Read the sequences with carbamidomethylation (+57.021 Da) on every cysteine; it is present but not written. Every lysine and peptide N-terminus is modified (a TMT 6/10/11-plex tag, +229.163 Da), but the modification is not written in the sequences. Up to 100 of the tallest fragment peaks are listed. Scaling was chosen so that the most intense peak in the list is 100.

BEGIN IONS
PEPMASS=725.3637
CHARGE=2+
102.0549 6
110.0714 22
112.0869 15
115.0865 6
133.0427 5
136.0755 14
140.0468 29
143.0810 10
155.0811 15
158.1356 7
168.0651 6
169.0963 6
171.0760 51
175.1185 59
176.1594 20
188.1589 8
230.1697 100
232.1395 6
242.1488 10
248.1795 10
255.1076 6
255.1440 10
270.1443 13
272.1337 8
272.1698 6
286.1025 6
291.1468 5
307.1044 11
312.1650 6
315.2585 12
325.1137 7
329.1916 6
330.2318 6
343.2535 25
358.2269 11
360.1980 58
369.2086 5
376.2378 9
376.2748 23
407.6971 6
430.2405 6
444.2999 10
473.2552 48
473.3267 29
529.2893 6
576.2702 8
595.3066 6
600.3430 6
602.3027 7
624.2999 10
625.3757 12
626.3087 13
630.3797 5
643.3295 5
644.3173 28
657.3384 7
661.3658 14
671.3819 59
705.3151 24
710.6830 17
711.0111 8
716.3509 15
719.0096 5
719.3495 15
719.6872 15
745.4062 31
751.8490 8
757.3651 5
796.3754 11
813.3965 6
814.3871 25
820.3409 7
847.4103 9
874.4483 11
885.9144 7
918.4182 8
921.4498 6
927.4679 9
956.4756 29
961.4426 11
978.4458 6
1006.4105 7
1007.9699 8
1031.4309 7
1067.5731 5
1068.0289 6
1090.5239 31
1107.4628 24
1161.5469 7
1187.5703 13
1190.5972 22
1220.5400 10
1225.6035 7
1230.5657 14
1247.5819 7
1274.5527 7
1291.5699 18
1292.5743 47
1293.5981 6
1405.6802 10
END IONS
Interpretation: LTWDETDANR (confident, 99%)
Theoretical neutral mass: 1448.7099 Da
Error: +2.1 ppm
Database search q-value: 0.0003
Precursor neutral mass: 1448.713 Da
Order not fixed by the main ion series: T6-D7, A8-N9
Peaks accounted for: 175.1185 -> y1, 360.1980 -> y3, 576.2702 -> y5, 705.3151 -> y6, 820.3409 -> y7, 1006.4105 -> y8, 1107.4628 -> y9, 343.2535 -> b1, 444.2999 -> b2, 630.3797 -> b3, 745.4062 -> b4, 874.4483 -> b5, 1090.5239 -> b7, 272.1337 -> y2-NH3, 315.2585 -> a1, 716.3509 -> prec-H2O++, 102.0549 -> imm(E), 112.0869 -> imm(R-NH3), 230.1697 -> intact tag

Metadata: Source organism: Nematostella vectensis. The sample: material: decellularized mesoglea (extracellular matrix). Digested with trypsin. Instrument = Q Exactive.